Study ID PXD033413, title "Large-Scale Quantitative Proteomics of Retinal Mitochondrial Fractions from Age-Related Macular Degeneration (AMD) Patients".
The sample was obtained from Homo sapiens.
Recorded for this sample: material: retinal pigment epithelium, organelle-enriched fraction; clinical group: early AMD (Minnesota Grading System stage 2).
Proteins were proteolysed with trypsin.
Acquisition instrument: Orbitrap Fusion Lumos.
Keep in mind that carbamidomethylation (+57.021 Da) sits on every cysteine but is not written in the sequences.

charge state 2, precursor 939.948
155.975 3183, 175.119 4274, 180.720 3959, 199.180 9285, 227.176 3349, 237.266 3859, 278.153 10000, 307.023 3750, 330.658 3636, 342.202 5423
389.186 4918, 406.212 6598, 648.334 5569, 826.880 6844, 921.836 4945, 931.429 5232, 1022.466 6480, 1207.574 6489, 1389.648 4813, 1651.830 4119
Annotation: 199.180: a2, 227.176: b2, 278.153: y2, 342.202: b3, 389.186: y3-NH3, 406.212: y3, 648.334: y5, 826.880: y14++, 931.429: precursor-NH3++, 1022.466: y8, 1207.574: y10
Possible peptides:
1. ILDSNEGKNEMEIQMK (confidence 90%)
Chemical formula: C77H131N21O29S2 | Bond coverage: 7 of 15 | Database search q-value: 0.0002 | Precursor neutral mass: 1877.881 Da | Order taken from the database: S4-E6, G7-K8, N9-M11, E12-I13, M15-K16